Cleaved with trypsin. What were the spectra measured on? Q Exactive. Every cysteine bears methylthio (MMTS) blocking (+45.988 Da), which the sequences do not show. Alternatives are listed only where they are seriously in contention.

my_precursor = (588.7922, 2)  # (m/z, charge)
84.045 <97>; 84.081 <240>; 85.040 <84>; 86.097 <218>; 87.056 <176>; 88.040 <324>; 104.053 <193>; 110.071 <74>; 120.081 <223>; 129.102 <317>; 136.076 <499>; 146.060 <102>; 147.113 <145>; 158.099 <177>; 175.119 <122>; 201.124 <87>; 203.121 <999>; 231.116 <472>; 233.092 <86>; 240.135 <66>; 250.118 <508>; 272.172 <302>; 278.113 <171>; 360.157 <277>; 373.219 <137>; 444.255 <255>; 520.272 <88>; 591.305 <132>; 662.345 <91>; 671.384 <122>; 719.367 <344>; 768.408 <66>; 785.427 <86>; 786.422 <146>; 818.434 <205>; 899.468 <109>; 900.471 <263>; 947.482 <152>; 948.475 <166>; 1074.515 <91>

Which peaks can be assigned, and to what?
86.097 immonium L/I; 87.056 immonium N; 136.076 immonium Y; 175.119 y1; 250.118 a2; 272.172 y2; 278.113 b2; 373.219 y3; 444.255 y4; 671.384 y6; 785.427 y7; 899.468 y8

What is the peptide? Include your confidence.
YNNNNLATPR
Probability correct: 99%